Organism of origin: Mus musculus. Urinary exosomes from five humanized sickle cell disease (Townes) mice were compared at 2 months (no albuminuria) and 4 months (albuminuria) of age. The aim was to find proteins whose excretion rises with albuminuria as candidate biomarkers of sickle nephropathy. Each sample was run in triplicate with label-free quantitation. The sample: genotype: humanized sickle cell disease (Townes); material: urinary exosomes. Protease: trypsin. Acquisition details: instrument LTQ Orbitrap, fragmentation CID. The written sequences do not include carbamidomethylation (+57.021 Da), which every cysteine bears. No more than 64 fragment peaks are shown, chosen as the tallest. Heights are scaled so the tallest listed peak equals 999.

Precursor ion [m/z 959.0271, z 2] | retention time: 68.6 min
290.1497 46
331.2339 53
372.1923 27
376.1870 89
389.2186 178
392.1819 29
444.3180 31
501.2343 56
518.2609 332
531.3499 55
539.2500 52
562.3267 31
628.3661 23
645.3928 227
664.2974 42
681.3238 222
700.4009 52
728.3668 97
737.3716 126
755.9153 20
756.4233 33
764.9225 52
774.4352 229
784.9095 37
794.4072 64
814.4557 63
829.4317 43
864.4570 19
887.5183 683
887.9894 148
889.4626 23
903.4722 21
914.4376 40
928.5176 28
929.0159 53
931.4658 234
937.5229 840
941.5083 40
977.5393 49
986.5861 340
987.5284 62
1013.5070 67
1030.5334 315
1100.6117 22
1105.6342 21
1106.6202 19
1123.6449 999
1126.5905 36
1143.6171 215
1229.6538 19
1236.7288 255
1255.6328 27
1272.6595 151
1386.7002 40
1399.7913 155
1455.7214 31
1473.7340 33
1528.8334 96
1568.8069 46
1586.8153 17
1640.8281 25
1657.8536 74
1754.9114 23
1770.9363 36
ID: [Carbamyl]-VFVEYIHVLENSLALK
Confidence: 55%
Measured neutral mass: 1916.040 Da
Fragment annotation: 290.15: b2, 331.23: y3, 376.19: int FVE, 389.22: b3, 392.18: int VEY, 444.32: y4, 518.26: b4, 531.35: y5, 539.25: int FVEY, 562.33: y10^2, 628.37: y6-NH3, 645.39: y6, 681.32: b5, 700.40: y12^2, 728.37: b12-H2O^2, 737.37: b12^2, 755.92: y13-H2O^2, 756.42: y7-H2O, 764.92: y13^2, 774.44: y7, 784.91: b13-H2O^2, 794.41: b6, 814.46: y14^2, 829.43: b14^2, 887.52: y8, 887.99: y15^2, 903.47: a7, 931.47: b7, 986.59: y9, 1030.53: b8, 1105.63: y10-H2O, 1106.62: y10-NH3, 1123.64: y10, 1143.62: b9, 1236.73: y11, 1272.66: b10, 1386.70: b11, 1399.79: y12, 1455.72: b12-H2O, 1473.73: b12, 1528.83: y13, 1568.81: b13-H2O, 1586.82: b13, 1640.83: b14-NH3, 1657.85: b14, 1770.94: b15